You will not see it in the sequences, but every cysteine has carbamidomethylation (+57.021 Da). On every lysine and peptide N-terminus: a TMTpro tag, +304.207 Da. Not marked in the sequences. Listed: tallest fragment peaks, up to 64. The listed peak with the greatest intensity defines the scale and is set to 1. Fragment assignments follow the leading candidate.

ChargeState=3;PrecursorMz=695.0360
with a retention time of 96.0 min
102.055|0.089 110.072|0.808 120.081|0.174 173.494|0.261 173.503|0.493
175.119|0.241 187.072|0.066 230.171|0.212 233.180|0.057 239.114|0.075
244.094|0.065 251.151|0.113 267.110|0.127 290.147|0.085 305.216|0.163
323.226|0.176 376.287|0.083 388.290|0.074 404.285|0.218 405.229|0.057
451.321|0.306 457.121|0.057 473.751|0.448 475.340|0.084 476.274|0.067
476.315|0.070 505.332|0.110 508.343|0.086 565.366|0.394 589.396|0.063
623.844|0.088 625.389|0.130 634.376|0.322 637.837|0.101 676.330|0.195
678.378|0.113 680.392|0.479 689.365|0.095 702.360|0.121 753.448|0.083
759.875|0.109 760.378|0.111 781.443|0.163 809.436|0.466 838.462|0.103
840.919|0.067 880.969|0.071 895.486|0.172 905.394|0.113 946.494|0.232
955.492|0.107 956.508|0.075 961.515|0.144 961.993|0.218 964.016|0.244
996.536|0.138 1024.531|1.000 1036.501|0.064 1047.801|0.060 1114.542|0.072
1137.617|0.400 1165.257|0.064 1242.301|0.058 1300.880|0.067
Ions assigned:
- b7, 1024.531
- H immonium, 110.072
- y4, 680.392
- y5, 809.436
- y6^2+, 473.751
- b8, 1137.617
- y3, 565.366
- b3, 634.376
- y1, 451.321
- y6, 946.494
- b1, 404.285
- F immonium, 120.081
- b6, 895.486
- b4, 781.443
- intact tag, 305.216
- a7, 996.536
- internal-HE, 267.110
- b10^2+, 702.360
- internal-LH, 251.151
- b11^2+ isotope, 760.378
- b2, 505.332
- b11^2+, 759.875
- b5, 838.462
- b9^2+, 637.837
- prec-17^3+, 689.365
- E immonium, 102.055
- y2, 508.343
- a1, 376.287
- a4, 753.448
- internal-HE-28, 239.114
- internal-GE, 187.072
- internal-GGE, 244.094
Potential peptides:
- VTEFGGELHEDGGK	0.99
Chemical formula: C79[13C]14H145N19[15N]4O30; Mass error: -0.8 ppm; Backbone bonds with an ion: 13 of 13; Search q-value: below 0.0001; Protein match: CGG triplet repeat-binding protein 1 (Cggbp1, Q8BHG9); Location: 27-40; Taxon: Mus musculus

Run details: Organism: Mus musculus. Cells lysed in 2% SDS/TCEP buffer with protease and phosphatase inhibitors, boiled, clarified; protein digested and analysed by LC-MS/MS on an Orbitrap Fusion, likely isobaric-labelled multiplexes with peptide fractions. For digestion, trypsin was used. Which instrument and fragmentation? Orbitrap Fusion and HCD.